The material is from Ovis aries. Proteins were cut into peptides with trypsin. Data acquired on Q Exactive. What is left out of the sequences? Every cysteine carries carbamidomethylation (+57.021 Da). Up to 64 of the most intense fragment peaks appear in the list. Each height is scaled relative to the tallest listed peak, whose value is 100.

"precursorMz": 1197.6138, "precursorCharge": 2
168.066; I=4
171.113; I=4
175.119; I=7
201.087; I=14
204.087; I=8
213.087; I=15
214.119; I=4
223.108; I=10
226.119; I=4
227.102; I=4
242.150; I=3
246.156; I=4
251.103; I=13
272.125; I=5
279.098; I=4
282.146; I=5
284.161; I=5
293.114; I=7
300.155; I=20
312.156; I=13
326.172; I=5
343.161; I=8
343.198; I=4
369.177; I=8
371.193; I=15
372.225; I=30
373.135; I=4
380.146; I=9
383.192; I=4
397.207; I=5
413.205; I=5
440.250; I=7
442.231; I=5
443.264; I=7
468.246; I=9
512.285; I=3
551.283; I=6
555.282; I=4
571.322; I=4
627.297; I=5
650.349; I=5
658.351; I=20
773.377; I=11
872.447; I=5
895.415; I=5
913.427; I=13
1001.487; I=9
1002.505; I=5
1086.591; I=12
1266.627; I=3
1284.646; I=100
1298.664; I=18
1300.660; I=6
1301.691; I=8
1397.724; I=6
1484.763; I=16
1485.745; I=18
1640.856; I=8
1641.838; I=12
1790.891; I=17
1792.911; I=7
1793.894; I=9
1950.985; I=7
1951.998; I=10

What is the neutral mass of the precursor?
Evaluating 2 × (m/z − 1.00728) gives 2393.213 Da.

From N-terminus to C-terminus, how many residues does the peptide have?
24 residues in total.

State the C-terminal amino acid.
It is lysine (K).

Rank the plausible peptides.
1. EVAAPDVEVSLPSVEVDSQAPGAK, 98%

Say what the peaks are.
{"internal VA": 171.113, "internal PD": 213.087, "internal APG": 226.119, "internal VAA": 242.150, "b3-18": 282.146, "internal PSV": 284.161, "b3": 300.155, "internal PDV": 312.156, "a4": 343.198, "b4": 371.193, "y4": 372.225, "internal APDV": 383.192, "internal PSVE": 413.205, "a5": 440.250, "y5": 443.264, "b5": 468.246, "y6": 571.322, "internal PDVEVS": 627.297, "y7": 658.351, "y8": 773.377, "y9": 872.447, "y10": 1001.487, "y13-18": 1266.627, "y13": 1284.646, "y14": 1397.724, "y15": 1484.763}

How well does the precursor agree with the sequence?
From the calculated m/z, 1197.6054, an error of +7.0 ppm follows.